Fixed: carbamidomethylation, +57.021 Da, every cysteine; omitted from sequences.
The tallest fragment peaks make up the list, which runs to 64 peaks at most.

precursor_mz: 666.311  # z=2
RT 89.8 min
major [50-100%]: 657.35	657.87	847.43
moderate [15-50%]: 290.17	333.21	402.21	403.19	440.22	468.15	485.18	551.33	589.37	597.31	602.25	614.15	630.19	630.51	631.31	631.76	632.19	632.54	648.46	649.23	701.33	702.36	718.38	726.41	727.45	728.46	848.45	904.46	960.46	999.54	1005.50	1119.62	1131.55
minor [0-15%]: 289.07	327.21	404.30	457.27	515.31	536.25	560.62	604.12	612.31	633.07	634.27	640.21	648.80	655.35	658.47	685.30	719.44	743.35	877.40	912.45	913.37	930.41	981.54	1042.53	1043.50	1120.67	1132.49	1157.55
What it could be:
* AEGNIEEWLDR	0.99
Modified residues: none
Chemical formula: C57H86N16O21
Monoisotopic mass: 1330.6153 Da
Intensity explained: 44%
Cleavages seen: 8 of 10
Species: Prymnesium parvum
Observed mass: 1330.607 Da
Order not fixed by the main ion series: A1-E2, G3-N4
Annotation: 657.35 is precursor-H2O 2+; 847.43 is y6; 403.19 is y3; 485.18 is b5; 589.37 is y4; 1131.55 is y9; 718.38 is y5; 848.45 is y6 isotope; 701.33 is y5-NH3; 290.17 is y2; 726.41 is b7-NH3; 597.31 is b6-NH3; 960.46 is y7; 1042.53 is b9; 1132.49 is y9 isotope; 912.45 is b8-NH3; 1157.55 is b10; 404.30 is y3 isotope; 719.44 is y5 isotope; 743.35 is b7; 457.27 is a5

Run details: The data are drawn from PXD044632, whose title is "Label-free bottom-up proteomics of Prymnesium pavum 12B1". The sample was obtained from Prymnesium parvum. Sample details: strain: 12B1; material: lyophilized cell pellet; extract: tryptic peptides (urea/SDS lysate). Cleaved with trypsin. The instrument was Orbitrap Fusion, and the fragmentation method was CID. Fragment tolerance: 0.5 m/z.